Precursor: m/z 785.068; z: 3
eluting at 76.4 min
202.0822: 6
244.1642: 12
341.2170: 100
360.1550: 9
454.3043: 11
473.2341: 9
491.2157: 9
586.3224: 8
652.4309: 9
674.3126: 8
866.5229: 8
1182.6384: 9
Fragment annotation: y2 +PK = 244.16, y3 +P = 341.22, y4 +L = 454.30, y6 +VV = 652.43, y8 +DV = 866.52, b2 +SN = 202.08, b6 = 674.31, int PFD = 360.16, int PFDL = 473.23, int PFDLL = 586.32
First choice: SNPFDLLGNDVEDADVVVLPPK
Reliability: very likely
Other contenders: none close
Chemical formula: C105H165N25O36; Theoretical neutral mass: 2352.1849 Da; Matched intensity: 91%; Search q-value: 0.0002; Protein's organism: Saccharomyces cerevisiae; Order not shown by the fragments: S1-N2, P3-L6, L7-A14, D15-V16, P21-K22

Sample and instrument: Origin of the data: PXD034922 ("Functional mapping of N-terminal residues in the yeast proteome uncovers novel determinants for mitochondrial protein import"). Source species: Saccharomyces cerevisiae. The digestion used trypsin. Peptides were fragmented with HCD and the spectra were recorded on Q Exactive.